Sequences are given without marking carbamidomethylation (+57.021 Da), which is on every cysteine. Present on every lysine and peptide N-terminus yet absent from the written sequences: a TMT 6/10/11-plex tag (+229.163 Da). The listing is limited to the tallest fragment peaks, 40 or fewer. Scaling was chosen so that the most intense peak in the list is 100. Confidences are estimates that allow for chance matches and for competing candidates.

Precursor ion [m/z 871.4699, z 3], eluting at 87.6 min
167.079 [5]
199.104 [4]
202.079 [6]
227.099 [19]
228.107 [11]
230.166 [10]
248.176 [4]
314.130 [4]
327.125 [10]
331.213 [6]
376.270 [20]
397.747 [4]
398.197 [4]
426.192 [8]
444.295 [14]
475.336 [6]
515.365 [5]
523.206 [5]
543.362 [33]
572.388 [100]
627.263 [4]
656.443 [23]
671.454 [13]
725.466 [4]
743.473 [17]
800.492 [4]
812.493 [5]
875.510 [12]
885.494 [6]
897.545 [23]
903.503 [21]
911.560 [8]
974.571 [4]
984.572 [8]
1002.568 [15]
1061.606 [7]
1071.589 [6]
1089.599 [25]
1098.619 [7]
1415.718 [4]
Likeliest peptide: TLVLSCVSPDNVNSPEVPVK
Confidence: 0.99
Molecular formula: C109[13C]8H196N26[15N]2O36S
Theoretical neutral mass: 2611.4297 Da
Mass error: -16.0 ppm
Intensity explained: 92%
Cleavages seen: 17 of 19
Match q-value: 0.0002
Protein match: Plexin-A4 (Plxna4, Q80UG2)
Location: 1498-1517
Neutral mass: 2611.388 Da
Annotated peaks:
167.079 [5] unassigned
199.104 [4] internal PE-CO
202.079 [6] internal NS
227.099 [19] internal PE
228.107 [11] unassigned
230.166 [10] whole tag
248.176 [4] unassigned
314.130 [4] internal SPE
327.125 [10] internal PDN
331.213 [6] b1
376.270 [20] y1
397.747 [4] unassigned
398.197 [4] internal VNSP
426.192 [8] internal PDNV
444.295 [14] b2
475.336 [6] y2
515.365 [5] a3
523.206 [5] unassigned
543.362 [33] b3
572.388 [100] y3
627.263 [4] internal PDNVNS
656.443 [23] b4
671.454 [13] y4
725.466 [4] b5-H2O
743.473 [17] b5
800.492 [4] y5
812.493 [5] unassigned
875.510 [12] a6
885.494 [6] b6-H2O
897.545 [23] y6
903.503 [21] b6
911.560 [8] unassigned
974.571 [4] a7
984.572 [8] y7
1002.568 [15] b7
1061.606 [7] a8
1071.589 [6] b8-H2O
1089.599 [25] b8
1098.619 [7] y8
1415.718 [4] b11

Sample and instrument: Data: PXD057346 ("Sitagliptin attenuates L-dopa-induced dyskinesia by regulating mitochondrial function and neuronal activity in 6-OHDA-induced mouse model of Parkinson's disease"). Sampled organism(s): Mus musculus. Conditions of this sample: run type: fraction series; material: striatum; mixed conditions: vehicle + L-dopa and sitagliptin + L-dopa; fraction: fraction 07. The proteins underwent trypsin digestion. Setup: Orbitrap Exploris 240, HCD.